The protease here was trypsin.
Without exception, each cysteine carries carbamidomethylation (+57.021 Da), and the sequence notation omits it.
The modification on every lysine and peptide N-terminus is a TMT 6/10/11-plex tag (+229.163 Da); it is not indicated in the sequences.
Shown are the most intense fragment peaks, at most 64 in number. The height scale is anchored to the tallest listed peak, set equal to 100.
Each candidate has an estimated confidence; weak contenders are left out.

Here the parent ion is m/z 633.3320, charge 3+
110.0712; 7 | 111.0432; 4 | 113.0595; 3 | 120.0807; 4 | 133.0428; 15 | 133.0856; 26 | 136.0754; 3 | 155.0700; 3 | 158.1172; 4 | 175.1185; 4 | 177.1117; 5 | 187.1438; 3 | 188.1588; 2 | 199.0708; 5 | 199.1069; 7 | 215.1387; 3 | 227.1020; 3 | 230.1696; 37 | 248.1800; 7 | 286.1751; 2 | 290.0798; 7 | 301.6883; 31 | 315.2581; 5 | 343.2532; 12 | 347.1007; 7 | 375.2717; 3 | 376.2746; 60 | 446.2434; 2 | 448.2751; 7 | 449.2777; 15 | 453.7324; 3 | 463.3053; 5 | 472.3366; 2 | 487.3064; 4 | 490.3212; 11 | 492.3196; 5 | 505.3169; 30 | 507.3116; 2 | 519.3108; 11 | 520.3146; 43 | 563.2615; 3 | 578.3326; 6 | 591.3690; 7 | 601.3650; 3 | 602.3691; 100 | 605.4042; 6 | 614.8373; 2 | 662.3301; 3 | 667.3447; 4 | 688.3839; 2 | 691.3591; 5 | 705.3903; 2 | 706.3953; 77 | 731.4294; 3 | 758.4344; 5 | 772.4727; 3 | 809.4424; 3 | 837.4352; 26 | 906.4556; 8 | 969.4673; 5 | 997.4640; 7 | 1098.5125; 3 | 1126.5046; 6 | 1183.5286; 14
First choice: LFTDMCEGLPEK
P(correct): 0.99
PTMs: only the fixed ones; Calculated mass: 1896.9731 Da; Error: +0.6 ppm; Observed mass: 1896.974 Da; Order taken from the database: none
Assigned peaks:
- y3, 602.3691
- b4, 706.3953
- y1, 376.2746
- intact tag, 230.1696
- y3++, 301.6883
- y2, 505.3169
- b5, 837.4352
- imm C(cam), 133.0428
- b8, 1183.5286
- b1, 343.2532
- b2, 490.3212
- int PE-CO, 199.1069
- int CEG, 347.1007
- int CE, 290.0798
- b6, 997.4640
- b3, 591.3690
- b7, 1126.5046
- a1, 315.2581
- a6, 969.4673
- y2-H2O, 487.3064
- imm F, 120.0807
- a5, 809.4424
- int PE, 227.1020
- y5, 772.4727
- a7, 1098.5125
- b4-H2O, 688.3839